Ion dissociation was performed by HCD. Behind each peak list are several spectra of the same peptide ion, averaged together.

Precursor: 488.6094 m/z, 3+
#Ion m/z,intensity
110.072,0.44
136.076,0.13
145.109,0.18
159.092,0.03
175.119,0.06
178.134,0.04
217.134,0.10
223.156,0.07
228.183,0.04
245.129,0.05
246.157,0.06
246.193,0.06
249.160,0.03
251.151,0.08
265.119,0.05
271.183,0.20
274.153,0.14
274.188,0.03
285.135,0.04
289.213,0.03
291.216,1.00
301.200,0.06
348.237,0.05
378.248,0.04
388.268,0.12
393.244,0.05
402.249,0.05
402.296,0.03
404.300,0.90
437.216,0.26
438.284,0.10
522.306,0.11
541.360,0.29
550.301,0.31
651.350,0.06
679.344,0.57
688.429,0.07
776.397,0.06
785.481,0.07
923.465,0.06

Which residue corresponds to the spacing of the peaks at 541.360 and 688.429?
The gap is 147.069, which matches phenylalanine (F), residue mass 147.068.

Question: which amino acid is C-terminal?
Lysine (K).

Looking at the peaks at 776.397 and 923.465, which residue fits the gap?
The spacing of 147.068 matches phenylalanine (F), whose residue mass is 147.068.

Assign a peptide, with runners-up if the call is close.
{"(itraq4)-EYLEPFHLK(itraq4)": "99%"}

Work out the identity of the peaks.
  291.216 y1
  404.300 y2
  541.360 y3
  271.183 y3^2
  688.429 y4
  785.481 y5
  393.244 y5^2
  274.153 b1
  437.216 b2
  550.301 b3
  679.344 b4
  776.397 b5
  923.465 b6
  274.188 y1-17
  246.157 a1
  522.306 a3
  651.350 a4
  217.134 PF-28 internal
  223.156 HL-28 internal
  245.129 PF internal
  251.151 HL internal
  285.135 FH internal
  110.072 immonium H
  136.076 immonium Y
  145.109 whole tag

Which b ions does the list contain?
b1, b2, b3, b4, b5 and b6.

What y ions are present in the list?
y1, y2, y3, y4 and y5.

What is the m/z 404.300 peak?
At m/z 404.300 the ion is y2, which denotes the last 2 residues (LK), charge 1+.